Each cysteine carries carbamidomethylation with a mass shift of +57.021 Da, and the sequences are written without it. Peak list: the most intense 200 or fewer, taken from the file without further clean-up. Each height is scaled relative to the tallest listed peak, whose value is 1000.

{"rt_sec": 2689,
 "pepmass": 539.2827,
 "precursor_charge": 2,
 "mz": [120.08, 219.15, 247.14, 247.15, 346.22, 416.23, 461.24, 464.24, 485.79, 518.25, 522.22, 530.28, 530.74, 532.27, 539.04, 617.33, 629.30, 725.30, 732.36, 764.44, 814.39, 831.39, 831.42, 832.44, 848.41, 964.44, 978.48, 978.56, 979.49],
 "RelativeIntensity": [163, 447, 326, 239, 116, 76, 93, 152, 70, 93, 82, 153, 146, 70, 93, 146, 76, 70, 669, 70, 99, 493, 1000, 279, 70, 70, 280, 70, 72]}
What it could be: {"VFVDVENQK": "very strong"}
Molecular formula: C48H76N12O16 | Precursor mass error: +0.6 ppm | Share of listed intensity explained: 62% | Source protein: Calpain-5 (D915_010491, A0A4E0QUD4)
Peak annotations: 831.42: y7 | 732.36: y6 | 219.15: a2 | 247.14: b2 | 978.48: y8 | 120.08: immonium F | 530.28: precursor-H2O 2+ | 617.33: y5 | 346.22: b3 | 814.39: y7-NH3 | 518.25: y4 | 461.24: b4

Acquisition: This one is from Fasciola hepatica. Recorded for this sample: material: extracellular vesicles from excretory-secretory products; time: adult stage, 5 h culture; extract: gravity flow dialysis isolation. Digest: trypsin.